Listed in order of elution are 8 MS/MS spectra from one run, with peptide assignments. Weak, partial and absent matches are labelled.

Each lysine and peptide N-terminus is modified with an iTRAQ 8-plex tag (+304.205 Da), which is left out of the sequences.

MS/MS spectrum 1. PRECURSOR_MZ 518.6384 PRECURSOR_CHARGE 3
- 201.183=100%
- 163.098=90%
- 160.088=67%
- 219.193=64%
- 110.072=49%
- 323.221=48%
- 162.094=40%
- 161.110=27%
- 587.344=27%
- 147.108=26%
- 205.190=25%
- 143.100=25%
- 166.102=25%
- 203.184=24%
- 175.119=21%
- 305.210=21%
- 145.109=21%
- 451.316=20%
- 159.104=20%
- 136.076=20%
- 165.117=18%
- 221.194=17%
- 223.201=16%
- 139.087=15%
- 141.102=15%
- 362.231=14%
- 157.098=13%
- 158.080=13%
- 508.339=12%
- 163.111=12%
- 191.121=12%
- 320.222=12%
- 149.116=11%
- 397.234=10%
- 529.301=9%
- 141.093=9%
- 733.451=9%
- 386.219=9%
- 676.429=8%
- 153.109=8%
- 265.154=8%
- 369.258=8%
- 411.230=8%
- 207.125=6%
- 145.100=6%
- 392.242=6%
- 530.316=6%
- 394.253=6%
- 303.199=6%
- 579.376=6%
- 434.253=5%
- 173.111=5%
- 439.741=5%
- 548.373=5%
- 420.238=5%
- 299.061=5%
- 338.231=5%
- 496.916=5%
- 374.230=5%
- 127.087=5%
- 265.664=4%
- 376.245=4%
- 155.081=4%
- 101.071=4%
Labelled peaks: 110.072 (immonium H), 587.344 (b4+), 305.210 (intact tag), 451.316 (y1+), 362.231 (b1+), 508.339 (y2+), 733.451 (y5+), 676.429 (y4+), 411.230 (b6++), 530.316 (b3+), 579.376 (y3+), 439.741 (b7++)
Likeliest peptide: GPAGPHGPAGK [probable, 90%]

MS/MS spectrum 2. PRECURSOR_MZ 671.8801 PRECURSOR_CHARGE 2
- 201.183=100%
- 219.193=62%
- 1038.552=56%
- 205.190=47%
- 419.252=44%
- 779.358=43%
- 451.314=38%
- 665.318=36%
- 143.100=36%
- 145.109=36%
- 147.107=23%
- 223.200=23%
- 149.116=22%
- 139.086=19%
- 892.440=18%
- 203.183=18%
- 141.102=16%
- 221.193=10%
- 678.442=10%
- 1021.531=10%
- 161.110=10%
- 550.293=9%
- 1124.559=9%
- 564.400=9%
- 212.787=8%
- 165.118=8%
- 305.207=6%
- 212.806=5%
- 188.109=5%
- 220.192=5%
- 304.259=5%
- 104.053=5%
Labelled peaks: 451.314 (y1+), 665.318 (b4+), 892.440 (b6+), 678.442 (y3+), 550.293 (b3+), 104.053 (immonium M)
Likeliest peptide: GMGDLNK [unlikely, 30%]; or GMGDNLK [unlikely, 5%]
Two adjacent residues could be the other way round.

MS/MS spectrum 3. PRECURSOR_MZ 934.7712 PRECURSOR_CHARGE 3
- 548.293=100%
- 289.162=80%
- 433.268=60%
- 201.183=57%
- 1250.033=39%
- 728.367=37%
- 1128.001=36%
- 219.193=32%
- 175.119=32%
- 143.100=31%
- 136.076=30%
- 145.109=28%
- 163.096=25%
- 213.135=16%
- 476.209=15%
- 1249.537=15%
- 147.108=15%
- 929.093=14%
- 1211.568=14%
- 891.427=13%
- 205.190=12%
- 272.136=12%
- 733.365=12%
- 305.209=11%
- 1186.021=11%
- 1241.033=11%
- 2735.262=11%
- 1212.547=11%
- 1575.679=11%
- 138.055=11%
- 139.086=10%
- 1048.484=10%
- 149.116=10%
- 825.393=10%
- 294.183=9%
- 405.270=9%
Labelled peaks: 548.293 (b2+), 289.162 (y2+), 433.268 (b1+), 728.367 (y7+), 1128.001 (y23++), 175.119 (y1+), 136.076 (immonium Y), 929.093 (prec-NH3+++), 1211.568 (b10+), 891.427 (y8+), 272.136 (y2-NH3+), 733.365 (b4+), 305.209 (intact tag), 1048.484 (b9+), 405.270 (a1+)
Likeliest peptide: QDGQGGGSGYPGSESSRYPGVGENR [probable, 90%]

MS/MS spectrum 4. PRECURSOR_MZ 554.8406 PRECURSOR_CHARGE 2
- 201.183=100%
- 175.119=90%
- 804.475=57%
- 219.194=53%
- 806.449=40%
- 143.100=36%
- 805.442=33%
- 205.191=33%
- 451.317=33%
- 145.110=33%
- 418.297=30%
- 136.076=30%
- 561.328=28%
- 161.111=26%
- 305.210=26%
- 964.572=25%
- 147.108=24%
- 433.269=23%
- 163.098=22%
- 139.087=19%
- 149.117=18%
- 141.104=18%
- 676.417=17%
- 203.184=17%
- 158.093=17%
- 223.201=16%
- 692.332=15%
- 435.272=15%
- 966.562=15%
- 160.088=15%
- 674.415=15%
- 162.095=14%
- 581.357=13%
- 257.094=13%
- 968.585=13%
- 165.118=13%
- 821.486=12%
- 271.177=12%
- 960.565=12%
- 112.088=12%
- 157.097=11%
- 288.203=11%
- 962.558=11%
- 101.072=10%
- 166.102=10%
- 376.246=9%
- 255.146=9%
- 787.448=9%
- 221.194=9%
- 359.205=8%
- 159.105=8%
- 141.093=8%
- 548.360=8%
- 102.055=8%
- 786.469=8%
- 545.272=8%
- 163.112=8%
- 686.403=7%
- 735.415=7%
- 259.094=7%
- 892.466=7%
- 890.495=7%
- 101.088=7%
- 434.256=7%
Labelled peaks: 175.119 (y1+), 418.297 (b1+), 158.093 (y1-NH3+), 435.272 (y3+), 674.415 (b4+), 821.486 (b5+), 271.177 (y2-NH3+), 112.088 (immonium R-NH3), 288.203 (y2+)
Likeliest peptide: IAANFLR [possible, 55%]

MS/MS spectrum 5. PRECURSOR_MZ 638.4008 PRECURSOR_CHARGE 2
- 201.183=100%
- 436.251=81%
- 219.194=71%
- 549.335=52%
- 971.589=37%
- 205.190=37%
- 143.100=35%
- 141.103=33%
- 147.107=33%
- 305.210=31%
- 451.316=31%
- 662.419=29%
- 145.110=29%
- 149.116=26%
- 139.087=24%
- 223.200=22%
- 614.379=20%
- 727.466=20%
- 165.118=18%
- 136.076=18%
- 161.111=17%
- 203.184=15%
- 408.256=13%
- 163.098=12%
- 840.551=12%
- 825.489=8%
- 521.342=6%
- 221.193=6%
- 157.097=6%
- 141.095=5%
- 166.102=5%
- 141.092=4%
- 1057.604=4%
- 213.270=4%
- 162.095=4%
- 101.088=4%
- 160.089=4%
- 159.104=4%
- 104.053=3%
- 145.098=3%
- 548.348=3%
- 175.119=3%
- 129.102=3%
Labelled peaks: no assignments
Likeliest peptide: no confident match

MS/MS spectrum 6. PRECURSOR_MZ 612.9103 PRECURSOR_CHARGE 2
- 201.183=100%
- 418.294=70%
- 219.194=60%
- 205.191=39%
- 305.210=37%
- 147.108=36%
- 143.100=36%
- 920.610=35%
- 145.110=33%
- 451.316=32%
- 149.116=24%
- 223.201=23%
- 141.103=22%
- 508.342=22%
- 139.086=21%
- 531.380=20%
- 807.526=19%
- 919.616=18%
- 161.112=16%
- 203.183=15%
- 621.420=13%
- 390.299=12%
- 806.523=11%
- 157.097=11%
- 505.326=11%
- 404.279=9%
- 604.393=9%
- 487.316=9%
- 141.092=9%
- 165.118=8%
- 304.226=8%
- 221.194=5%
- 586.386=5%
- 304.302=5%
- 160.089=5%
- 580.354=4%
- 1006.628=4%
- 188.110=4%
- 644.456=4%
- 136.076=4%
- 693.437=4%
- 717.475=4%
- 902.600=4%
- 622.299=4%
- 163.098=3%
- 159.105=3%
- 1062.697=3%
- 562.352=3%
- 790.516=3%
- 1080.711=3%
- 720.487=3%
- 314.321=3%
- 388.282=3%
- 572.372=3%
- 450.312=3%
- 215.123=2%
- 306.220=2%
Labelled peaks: no assignments
Likeliest peptide: unidentified

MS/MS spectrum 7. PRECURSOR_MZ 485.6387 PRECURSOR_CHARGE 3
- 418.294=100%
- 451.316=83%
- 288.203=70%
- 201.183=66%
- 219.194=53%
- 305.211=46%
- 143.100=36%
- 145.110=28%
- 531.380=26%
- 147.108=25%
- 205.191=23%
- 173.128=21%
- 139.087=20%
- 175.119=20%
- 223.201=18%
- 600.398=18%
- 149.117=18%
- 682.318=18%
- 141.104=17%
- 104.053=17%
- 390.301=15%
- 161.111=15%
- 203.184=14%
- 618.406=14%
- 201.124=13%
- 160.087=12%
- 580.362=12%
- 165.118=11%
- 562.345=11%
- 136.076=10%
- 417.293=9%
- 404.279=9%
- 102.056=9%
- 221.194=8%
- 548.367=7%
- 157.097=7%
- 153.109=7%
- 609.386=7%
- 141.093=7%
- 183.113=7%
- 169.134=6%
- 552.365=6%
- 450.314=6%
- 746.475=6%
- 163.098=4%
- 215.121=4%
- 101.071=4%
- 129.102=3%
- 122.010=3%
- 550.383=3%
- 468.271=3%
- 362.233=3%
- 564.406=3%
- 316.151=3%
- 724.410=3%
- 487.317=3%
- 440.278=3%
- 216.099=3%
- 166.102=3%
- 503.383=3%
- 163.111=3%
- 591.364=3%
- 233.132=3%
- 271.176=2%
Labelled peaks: 418.294 (b1+), 451.316 (y1+), 305.211 (intact tag), 531.380 (b2+), 600.398 (b3-H2O+), 390.301 (a1+), 618.406 (b3+), 609.386 (y3+), 552.365 (y2+), 316.151 (int(SLD)), 724.410 (y4+), 503.383 (a2+)
Likeliest peptide: IISLDGTK [confident, 98%]

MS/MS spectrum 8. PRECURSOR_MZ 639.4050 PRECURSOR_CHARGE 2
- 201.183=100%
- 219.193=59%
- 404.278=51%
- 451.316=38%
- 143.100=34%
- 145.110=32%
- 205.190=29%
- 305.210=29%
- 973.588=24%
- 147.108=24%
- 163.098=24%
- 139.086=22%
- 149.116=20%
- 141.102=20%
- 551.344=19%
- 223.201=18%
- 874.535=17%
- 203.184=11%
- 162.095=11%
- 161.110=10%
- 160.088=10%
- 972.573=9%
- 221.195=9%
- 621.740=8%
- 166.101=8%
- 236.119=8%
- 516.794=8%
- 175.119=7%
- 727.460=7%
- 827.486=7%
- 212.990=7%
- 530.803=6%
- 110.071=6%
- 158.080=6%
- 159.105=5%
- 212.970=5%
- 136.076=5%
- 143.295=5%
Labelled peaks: no assignments
Likeliest peptide: no reliable match

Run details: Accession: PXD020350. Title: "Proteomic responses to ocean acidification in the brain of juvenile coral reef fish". Sample species: Acanthochromis polyacanthus. Sample details: material: whole brain; time: juvenile, 5 weeks old; extract: protein, tryptic peptides, SCX fractionated; mixed channels: control and elevated CO2 (short-term, long-term, inter-generational) for sensitive and tolerant parental phenotypes. Enzymatic digestion was performed using trypsin. Acquired on Q Exactive HF.